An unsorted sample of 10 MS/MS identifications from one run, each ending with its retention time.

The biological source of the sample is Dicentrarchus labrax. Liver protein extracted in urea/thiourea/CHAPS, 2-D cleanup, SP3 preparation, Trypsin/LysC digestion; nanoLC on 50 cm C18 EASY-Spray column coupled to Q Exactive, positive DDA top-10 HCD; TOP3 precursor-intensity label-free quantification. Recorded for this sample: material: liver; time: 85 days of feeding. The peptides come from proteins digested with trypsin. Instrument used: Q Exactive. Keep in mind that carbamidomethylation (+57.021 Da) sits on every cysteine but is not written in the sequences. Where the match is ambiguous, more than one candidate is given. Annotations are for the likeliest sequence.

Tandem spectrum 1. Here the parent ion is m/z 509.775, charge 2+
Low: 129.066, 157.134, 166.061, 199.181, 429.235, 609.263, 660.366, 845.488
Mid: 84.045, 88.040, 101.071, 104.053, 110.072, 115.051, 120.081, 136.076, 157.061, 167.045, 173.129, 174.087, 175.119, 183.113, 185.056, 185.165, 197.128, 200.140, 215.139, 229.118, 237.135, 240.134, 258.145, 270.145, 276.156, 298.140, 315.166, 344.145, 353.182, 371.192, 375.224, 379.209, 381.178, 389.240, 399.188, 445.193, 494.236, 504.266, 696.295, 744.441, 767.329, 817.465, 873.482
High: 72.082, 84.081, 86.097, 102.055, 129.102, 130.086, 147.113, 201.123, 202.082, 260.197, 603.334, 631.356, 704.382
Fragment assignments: 147.113 y1 +K; 260.197 y2 +I; 375.224 y3 +D; 504.266 y4 +E; 603.334 y5 +V; 704.382 y6 +T; 817.465 y7 +L; 202.082 b2 +SN; 315.166 b3 +L; 129.102 y1-H2O; 130.086 y1-NH3; 185.056 b2-NH3; 298.140 b3-NH3; 399.188 b4-NH3; 174.087 a2; 173.129 internal-TV-CO; 183.113 internal-TV-H2O; 197.128 internal-LT-H2O; 201.123 internal-TV; 215.139 internal-LT; 229.118 internal-VE; 344.145 internal-VED; 445.193 internal-TVED; 72.082 imm V; 84.045 imm E-H2O; 84.081 imm K-NH3; 86.097 imm L/I; 88.040 imm D; 102.055 imm E
Candidate: SNLTVEDIK
Confidence in the match: 99%
Likely also present: EKEQLMASDDFGR [z=3] - 175.119 y1; 258.145 b2; 379.209 y3; 494.236 y4; 609.263 y5; 696.295 y6; 767.329 y7
Elution time: 44.0 minutes

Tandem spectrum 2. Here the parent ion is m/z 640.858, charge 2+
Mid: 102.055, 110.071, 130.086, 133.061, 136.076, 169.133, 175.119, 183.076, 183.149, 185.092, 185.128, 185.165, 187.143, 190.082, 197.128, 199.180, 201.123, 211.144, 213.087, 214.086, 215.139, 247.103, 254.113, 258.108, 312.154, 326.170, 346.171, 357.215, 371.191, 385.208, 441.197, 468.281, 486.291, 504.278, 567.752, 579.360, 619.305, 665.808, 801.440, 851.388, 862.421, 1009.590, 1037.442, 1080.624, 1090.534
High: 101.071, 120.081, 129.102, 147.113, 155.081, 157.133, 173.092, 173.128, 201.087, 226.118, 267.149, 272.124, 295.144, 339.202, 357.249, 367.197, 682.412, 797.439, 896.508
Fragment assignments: 147.113 y1 +K; 357.249 y3 +PI; 486.291 y4 +E; 682.412 y6 +PV; 797.439 y7 +D; 896.508 y8 +V; 1009.590 y9 +I; 1080.624 y10 +A; 201.087 b2 +EA; 272.124 b3 +A; 385.208 b4 +I; 129.102 y1-H2O; 130.086 y1-NH3; 468.281 y4-H2O; 183.076 b2-H2O; 254.113 b3-H2O; 367.197 b4-H2O; 102.055 a1; 173.092 a2; 357.215 a4; 157.133 internal-AI-CO; 169.133 internal-PV-CO; 183.149 internal-PI-CO; 185.092 internal-DP-CO; 185.128 internal-AI; 197.128 internal-PV; 211.144 internal-PI; 213.087 internal-DP; 312.154 internal-VDP; 326.170 internal-PVE; 441.197 internal-DPVE
Candidate: EAAIVDPVEPIK
Confidence in the match: 99%
Likely also present: SLQEIQELDKDDESLR [z=3] - 175.119 y1; 201.123 b2; 504.278 y4; 619.305 y5; 862.421 y7; 1090.534 y9
Elution time: 71.8 minutes

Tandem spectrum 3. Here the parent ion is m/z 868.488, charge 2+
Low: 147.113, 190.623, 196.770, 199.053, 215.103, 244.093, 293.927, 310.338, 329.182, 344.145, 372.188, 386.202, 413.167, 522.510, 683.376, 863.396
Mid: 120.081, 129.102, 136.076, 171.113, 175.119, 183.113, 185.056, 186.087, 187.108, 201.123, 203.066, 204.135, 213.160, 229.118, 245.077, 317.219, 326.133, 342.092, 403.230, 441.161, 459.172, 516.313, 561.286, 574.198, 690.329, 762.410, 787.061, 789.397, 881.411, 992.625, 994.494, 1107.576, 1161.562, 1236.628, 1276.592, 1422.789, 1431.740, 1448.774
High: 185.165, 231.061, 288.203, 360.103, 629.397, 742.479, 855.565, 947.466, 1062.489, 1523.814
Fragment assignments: 175.119 y1 +R; 288.203 y2 +L; 403.230 y3 +D; 516.313 y4 +L; 629.397 y5 +L; 742.479 y6 +I; 855.565 y7 +L; 992.625 y8 +H; 683.376 y12(2+); 1523.814 y14 +TG; 762.410 y14(2+); 213.160 b2 +IV; 881.411 b9; 994.494 b10 +L; 1107.576 b11 +I; 1448.774 b14 +LLD; 386.202 y3-NH3; 863.396 b9-H2O; 1431.740 b14-NH3; 185.165 a2; 183.113 internal-VT-H2O; 185.056 internal-SD-H2O; 201.123 internal-VT; 203.066 internal-SD; 229.118 internal-LD
Candidate: IVTGGSDNHLILLDLR
Confidence in the match: 99%
Elution time: 98.0 minutes

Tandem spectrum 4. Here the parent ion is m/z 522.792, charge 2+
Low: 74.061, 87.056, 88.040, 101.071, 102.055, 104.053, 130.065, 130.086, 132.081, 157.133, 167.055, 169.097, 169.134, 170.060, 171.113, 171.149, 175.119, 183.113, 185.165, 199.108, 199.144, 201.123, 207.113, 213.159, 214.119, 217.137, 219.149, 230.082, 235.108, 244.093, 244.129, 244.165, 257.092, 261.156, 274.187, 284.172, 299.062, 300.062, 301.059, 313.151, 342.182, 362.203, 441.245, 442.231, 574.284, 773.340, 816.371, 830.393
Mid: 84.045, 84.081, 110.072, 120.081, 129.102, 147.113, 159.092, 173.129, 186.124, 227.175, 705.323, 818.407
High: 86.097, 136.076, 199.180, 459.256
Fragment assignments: 147.113 y1 +K; 261.156 y2 +N; 362.203 y3 +T; 459.256 y4 +P; 574.284 y5 +D; 705.323 y6 +M; 818.407 y7 +I; 227.175 b2 +II; 129.102 y1-H2O; 130.086 y1-NH3; 244.129 y2-NH3; 441.245 y4-H2O; 442.231 y4-NH3; 199.180 a2; 171.113 internal-PT-CO; 199.108 internal-PT; 313.151 internal-PTN; 74.061 imm T; 84.081 imm K-NH3; 86.097 imm L/I; 87.056 imm N; 88.040 imm D; 104.053 imm M
Candidate: IIIMDPTNK
Confidence in the match: 99%
Elution time: 57.9 minutes

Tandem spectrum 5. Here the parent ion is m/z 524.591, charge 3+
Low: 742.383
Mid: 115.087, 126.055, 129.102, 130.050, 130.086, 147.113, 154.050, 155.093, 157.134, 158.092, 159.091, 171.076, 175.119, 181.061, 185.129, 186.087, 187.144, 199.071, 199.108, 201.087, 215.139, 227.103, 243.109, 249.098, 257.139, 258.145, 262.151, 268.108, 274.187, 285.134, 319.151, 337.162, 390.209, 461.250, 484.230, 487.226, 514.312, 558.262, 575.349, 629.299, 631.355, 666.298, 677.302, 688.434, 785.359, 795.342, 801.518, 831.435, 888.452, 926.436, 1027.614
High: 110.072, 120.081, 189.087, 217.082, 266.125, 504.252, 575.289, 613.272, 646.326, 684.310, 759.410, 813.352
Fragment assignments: 175.119 y1 +R; 262.151 y2 +S; 390.209 y3 +Q; 504.252 y4 +N; 575.289 y5 +A; 646.326 y6 +A; 759.410 y7 +L; 888.452 y8 +E; 266.125 b2 +HQ; 337.162 b3 +A; 484.230 b4 +F; 613.272 b5 +E; 684.310 b6 +A; 813.352 b7 +E; 926.436 b8 +L; 158.092 y1-NH3; 487.226 y4-NH3; 558.262 y5-NH3; 629.299 y6-NH3; 742.383 y7-NH3; 249.098 b2-NH3; 319.151 b3-H2O; 666.298 b6-H2O; 795.342 b7-H2O; 785.359 a7; 157.134 internal-LA-CO; 185.129 internal-LA; 186.087 internal-AN; 201.087 internal-EA; 243.109 internal-NQ; 110.072 imm H; 120.081 imm F
Candidate: HQAFEAELAANQSR
Confidence in the match: 99%
Elution time: 36.1 minutes

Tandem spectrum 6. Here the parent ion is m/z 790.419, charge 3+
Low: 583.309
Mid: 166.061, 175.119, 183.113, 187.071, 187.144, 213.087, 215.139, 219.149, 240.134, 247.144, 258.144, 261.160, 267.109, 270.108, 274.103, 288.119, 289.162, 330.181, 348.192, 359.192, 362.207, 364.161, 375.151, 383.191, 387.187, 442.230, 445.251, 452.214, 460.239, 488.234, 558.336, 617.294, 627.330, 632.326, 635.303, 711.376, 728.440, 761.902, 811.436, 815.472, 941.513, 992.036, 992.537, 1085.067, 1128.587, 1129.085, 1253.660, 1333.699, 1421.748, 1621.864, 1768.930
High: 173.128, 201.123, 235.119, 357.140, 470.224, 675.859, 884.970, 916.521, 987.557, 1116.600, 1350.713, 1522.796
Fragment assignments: 175.119 y1 +R; 289.162 y2 +N; 445.251 y4 +GV; 558.336 y5 +I; 728.440 y7 +GI; 815.472 y8 +S; 916.521 y9 +T; 987.557 y10 +A; 1350.713 y13 +PHE; 675.859 y13(2+); 1421.748 y14 +A; 711.376 y14(2+); 1522.796 y15 +T; 761.902 y15(2+); 1621.864 y16 +V; 811.436 y16(2+); 1768.930 y17 +F; 884.970 y17(2+); 941.513 y18(2+) +I; 992.036 y19(2+) +T; 1085.067 y21(2+) +GE; 1128.587 y22(2+) +S; 201.123 b2 +IS; 258.144 b3 +G; 387.187 b4 +E; 488.234 b5 +T; 1116.600 b11; 1253.660 b12 +H; 627.330 b12(2+); 183.113 b2-H2O; 240.134 b3-H2O; 470.224 b5-H2O; 583.309 b6-H2O; 173.128 a2; 359.192 a4; 460.239 a5; 187.071 internal-GE; 187.144 internal-TI-CO; 215.139 internal-TI; 219.149 internal-FV-CO; 235.119 internal-PH; 247.144 internal-FV; 261.160 internal-IF; 267.109 internal-HE; 270.108 internal-GET-H2O; 274.103 internal-SGE; 288.119 internal-GET; 330.181 internal-FVT-H2O; 348.192 internal-FVT; 362.207 internal-TIF; 364.161 internal-PHE; 375.151 internal-SGET; 992.537 y19(2+) M+1; 1129.085 y22(2+) M+1
Candidate: ISGETIFVTAPHEATSGIIGVNR
Confidence in the match: 99%
Elution time: 97.3 minutes

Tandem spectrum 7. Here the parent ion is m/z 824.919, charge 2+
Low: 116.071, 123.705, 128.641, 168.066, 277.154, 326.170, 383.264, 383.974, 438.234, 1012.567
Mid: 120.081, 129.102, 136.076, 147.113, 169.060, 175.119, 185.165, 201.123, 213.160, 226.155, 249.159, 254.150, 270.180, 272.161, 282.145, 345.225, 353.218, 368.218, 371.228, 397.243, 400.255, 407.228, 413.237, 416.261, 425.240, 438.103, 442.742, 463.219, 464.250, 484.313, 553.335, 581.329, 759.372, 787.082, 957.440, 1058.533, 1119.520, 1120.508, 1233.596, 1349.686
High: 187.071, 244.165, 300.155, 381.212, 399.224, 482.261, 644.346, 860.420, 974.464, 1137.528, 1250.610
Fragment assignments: 175.119 y1 +R; 345.225 y3 +GL; 416.261 y4 +A; 644.346 y6 +NN; 759.372 y7 +D; 860.420 y8 +T; 974.464 y9 +N; 1137.528 y10 +Y; 1250.610 y11 +L; 1349.686 y12 +V; 187.071 b2 +EG; 300.155 b3 +L; 399.224 b4 +V; 1119.520 b10; 957.440 y9-NH3; 1120.508 y10-NH3; 169.060 b2-H2O; 282.145 b3-H2O; 381.212 b4-H2O; 272.161 a3; 371.228 a4; 185.165 internal-LV-CO; 213.160 internal-LV; 249.159 internal-LY-CO; 270.180 internal-GLV; 277.154 internal-LY; 383.264 internal-GLVL; 136.076 imm Y
Candidate: EGLVLYNTDNNAGLR
Confidence in the match: 99%
Elution time: 81.1 minutes

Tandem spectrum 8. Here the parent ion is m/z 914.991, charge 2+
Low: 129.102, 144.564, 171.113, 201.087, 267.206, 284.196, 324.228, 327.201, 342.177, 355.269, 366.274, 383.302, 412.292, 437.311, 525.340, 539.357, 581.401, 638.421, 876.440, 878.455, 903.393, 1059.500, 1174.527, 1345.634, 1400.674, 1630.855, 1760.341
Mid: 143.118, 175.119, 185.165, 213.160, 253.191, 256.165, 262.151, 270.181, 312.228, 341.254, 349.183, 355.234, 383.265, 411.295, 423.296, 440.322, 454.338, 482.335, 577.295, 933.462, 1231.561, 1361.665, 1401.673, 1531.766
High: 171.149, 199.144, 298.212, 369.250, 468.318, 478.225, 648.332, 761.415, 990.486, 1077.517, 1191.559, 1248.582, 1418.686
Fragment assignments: 175.119 y1 +R; 262.151 y2 +S; 349.183 y3 +S; 478.225 y4 +E; 577.295 y5 +V; 648.332 y6 +A; 761.415 y7 +I; 876.440 y8 +D; 933.462 y9 +G; 990.486 y10 +G; 1077.517 y11 +S; 1191.559 y12 +N; 1248.582 y13 +G; 1361.665 y14 +I; 1418.686 y15 +G; 1531.766 y16 +I; 199.144 b2 +VV; 298.212 b3 +V; 411.295 b4 +I; 468.318 b5 +G; 581.401 b6 +I; 638.421 b7 +G; 1059.500 y11-H2O; 1174.527 y12-NH3; 1231.561 y13-NH3; 1400.674 y15-H2O; 171.149 a2; 383.302 a4; 440.322 a5; 143.118 internal-IG-CO; 171.113 internal-IG; 185.165 internal-VI-CO; 213.160 internal-VI; 270.181 internal-VIG; 284.196 internal-IGI; 312.228 internal-VVI; 342.177 internal-GIGN; 369.250 internal-VVIG; 383.265 internal-VIGI
Candidate: VVVIGIGNSGGDIAVESSR
Confidence in the match: 99%
Elution time: 90.8 minutes

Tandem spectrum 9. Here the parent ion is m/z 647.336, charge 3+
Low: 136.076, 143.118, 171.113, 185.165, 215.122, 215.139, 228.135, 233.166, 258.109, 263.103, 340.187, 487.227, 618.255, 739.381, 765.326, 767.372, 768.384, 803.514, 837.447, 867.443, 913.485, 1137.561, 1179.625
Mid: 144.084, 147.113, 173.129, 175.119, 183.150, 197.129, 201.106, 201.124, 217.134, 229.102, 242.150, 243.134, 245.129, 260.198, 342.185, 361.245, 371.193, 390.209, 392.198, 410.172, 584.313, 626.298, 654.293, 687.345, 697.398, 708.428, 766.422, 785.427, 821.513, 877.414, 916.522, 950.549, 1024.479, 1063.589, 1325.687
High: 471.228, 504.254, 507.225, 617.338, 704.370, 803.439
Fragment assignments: 175.119 y1 +R; 390.209 y3 +NT; 504.254 y4 +N; 617.338 y5 +I; 704.370 y6 +S; 803.439 y7 +V; 916.522 y8 +I; 1063.589 y9 +F; 1325.687 y11 +FD; 242.150 b3 +AGL; 371.193 b4 +E; 877.414 b8; 1024.479 b9 +F; 1137.561 b10 +I; 487.227 y4-NH3; 687.345 y6-NH3; 785.427 y7-H2O; 143.118 internal-GL-CO; 171.113 internal-GL; 173.129 internal-SI-CO; 201.124 internal-SI; 215.139 internal-LE-CO; 217.134 internal-PF-CO; 228.135 internal-IN; 243.134 internal-LE; 245.129 internal-PF; 263.103 internal-FD; 340.187 internal-LEP; 392.198 internal-PFF; 410.172 internal-FFD; 507.225 internal-PFFD; 654.293 internal-PFFDF; 767.372 internal-PFFDFI
Candidate: AGLEPFFDFIVSINNTR
Confidence in the match: 99%
Elution time: 149.3 minutes

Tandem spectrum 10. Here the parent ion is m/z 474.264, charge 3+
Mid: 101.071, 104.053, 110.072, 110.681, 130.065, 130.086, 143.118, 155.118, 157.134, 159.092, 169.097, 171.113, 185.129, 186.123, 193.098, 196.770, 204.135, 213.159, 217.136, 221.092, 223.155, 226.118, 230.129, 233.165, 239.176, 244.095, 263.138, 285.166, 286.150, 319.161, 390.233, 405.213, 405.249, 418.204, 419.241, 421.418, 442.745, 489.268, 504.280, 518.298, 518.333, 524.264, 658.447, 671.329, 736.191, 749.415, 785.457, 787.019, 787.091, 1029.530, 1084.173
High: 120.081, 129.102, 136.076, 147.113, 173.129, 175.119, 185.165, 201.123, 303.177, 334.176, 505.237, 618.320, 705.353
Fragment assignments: 175.119 y1 +R; 303.177 y2 +Q; 418.204 y3 +D; 505.237 y4 +S; 618.320 y5 +L; 705.353 y6 +S; 213.159 b2 +LV; 285.166 y2-H2O; 286.150 y2-NH3; 785.457 b8-H2O; 185.165 a2; 334.176 internal-GYL; 405.213 internal-GYLA; 101.071 imm Q; 136.076 imm Y
Candidate: LVGYLAVSLSDQR
Confidence in the match: 99%
Elution time: 95.5 minutes